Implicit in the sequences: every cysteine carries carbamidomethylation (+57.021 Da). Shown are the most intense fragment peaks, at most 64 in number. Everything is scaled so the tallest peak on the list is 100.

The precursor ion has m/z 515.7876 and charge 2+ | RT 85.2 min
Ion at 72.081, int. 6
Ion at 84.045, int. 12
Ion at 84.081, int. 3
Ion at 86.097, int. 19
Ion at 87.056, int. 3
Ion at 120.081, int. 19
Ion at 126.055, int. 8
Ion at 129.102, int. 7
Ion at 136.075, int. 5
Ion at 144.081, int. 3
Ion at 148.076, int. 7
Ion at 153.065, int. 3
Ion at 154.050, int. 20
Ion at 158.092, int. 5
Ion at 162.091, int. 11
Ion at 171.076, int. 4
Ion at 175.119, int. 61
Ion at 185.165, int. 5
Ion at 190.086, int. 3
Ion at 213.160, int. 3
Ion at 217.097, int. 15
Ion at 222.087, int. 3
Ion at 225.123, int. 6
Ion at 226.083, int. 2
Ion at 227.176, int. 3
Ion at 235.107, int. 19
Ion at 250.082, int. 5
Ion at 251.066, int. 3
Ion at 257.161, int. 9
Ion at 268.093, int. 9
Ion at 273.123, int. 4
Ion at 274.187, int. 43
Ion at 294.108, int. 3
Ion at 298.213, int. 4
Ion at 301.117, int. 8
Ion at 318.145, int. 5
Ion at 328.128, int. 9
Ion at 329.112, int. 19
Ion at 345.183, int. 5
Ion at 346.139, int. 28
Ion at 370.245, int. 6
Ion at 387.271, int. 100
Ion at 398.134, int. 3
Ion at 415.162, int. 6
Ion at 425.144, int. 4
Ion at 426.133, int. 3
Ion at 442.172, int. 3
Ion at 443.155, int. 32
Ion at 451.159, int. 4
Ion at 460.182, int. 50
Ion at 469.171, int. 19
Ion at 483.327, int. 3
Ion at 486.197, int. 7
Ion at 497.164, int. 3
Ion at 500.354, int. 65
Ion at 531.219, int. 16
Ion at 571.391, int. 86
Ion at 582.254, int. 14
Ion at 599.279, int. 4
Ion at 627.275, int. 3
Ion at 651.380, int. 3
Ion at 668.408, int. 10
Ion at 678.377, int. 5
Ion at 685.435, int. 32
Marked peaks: -
Ranked matches: unknown
Precursor neutral mass: 1029.561 Da

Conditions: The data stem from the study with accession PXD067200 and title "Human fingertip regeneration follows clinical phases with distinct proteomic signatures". The sample analysed here came from Homo sapiens. The protease used was trypsin. MS used: Q Exactive HF.